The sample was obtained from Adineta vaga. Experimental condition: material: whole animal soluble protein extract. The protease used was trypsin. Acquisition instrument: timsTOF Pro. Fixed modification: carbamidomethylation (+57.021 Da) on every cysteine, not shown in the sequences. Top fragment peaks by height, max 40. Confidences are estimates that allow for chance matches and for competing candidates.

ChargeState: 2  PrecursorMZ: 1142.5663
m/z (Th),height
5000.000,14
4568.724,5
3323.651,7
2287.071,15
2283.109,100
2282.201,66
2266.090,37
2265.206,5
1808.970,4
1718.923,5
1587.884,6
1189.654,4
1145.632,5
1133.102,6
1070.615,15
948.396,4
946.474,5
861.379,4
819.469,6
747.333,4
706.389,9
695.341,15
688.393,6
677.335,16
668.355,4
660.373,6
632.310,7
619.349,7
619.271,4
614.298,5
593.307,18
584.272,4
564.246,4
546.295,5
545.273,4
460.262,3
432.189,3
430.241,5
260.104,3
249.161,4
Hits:
#1 CVTAISDGGSFGELALIYGTPR | 0.99
Mods: only the fixed ones
Chemical formula: C100H158N26O33S
Theoretical neutral mass: 2283.1205 Da
Intensity explained: 17%
Bond coverage: 12 of 21
Neutral mass: 2283.118 Da
Residues whose order the peaks leave open: C1-V2, T3-A4, G12-A15, G19-R22
Fragment matches:
430.241 → y4
593.307 → y5
706.389 → y6
819.469 → y7
1189.654 → y11
260.104 → b2
432.189 → b4
545.273 → b5
632.310 → b6
747.333 → b7
861.379 → b9
948.396 → b10
614.298 → b6-18